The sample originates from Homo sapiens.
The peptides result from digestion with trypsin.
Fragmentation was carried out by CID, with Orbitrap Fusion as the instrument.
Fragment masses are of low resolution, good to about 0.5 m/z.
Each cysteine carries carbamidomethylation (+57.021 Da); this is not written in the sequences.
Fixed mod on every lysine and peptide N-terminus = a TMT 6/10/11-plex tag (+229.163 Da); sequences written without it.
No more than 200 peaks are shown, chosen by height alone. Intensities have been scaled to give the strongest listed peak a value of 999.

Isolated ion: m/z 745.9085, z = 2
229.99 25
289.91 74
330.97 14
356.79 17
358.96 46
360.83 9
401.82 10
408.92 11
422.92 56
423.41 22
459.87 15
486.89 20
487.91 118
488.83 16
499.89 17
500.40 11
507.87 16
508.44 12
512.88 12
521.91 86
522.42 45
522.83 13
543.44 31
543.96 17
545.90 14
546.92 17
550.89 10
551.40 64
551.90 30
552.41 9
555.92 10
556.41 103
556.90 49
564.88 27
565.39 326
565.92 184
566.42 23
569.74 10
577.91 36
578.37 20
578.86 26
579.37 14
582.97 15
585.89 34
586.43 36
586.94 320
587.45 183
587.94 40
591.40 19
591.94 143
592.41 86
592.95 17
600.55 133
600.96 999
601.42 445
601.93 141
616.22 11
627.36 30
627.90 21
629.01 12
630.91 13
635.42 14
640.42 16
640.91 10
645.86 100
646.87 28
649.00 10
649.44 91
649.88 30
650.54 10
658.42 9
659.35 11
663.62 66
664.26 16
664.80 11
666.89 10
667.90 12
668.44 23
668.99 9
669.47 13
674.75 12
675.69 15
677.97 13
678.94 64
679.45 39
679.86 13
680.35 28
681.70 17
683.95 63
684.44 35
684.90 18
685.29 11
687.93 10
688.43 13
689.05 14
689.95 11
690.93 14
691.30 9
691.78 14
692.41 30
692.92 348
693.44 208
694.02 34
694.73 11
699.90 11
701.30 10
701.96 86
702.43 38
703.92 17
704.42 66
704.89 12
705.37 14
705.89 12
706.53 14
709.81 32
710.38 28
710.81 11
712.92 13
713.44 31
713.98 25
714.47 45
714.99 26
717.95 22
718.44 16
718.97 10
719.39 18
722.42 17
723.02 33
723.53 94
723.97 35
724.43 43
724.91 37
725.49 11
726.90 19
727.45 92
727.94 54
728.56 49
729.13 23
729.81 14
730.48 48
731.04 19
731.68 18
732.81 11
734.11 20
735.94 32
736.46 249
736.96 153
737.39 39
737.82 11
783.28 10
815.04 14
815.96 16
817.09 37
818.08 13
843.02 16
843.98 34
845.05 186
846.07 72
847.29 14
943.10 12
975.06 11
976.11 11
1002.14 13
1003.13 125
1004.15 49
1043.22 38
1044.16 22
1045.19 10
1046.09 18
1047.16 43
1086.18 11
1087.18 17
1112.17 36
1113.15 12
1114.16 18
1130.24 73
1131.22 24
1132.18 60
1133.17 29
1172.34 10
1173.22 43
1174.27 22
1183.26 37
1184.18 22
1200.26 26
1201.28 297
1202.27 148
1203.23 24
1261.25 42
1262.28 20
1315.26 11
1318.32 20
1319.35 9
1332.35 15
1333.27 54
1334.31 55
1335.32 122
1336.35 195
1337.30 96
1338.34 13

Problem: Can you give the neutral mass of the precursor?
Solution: 1489.802 Da, found by subtracting 1.00728 from the m/z and multiplying the difference by 2.

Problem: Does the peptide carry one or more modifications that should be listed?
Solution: Nope.

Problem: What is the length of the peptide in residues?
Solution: 10 residues.

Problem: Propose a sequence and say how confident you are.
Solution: EEKPTSAPSS
Match probability: 98%

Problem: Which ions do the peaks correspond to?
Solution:
- 289.91: y3
- 358.96: b1
- 487.91: b2
- 488.83: b2 M+1
- 521.91: b5++
- 565.39: b6++
- 600.96: b7++
- 627.90: y7-H2O
- 645.86: y7
- 646.87: y7 M+1
- 649.44: b8++
- 692.92: b9++
- 736.46: parent-H2O++
- 817.09: a3
- 845.05: b3
- 846.07: b3 M+1
- 1003.13: y8
- 1004.15: y8 M+1
- 1043.22: b5
- 1044.16: b5 M+1
- 1112.17: b6-H2O
- 1113.15: b6-H2O M+1
- 1130.24: b6
- 1131.22: b6 M+1
- 1132.18: y9
- 1133.17: y9 M+1
- 1183.26: b7-H2O
- 1201.28: b7
- 1202.27: b7 M+1

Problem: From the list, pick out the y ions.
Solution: y3, y7, y8 and y9.

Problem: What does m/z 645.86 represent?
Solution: m/z 645.86, ion y7, the last 7 residues (PTSAPSS), charge 1+.

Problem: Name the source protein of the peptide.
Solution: Alpha-crystallin A chain (CRYAA, P02489), residues 164 to 173.

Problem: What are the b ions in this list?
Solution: b1, b2, b3, b5, b6, b7, b8 and b9.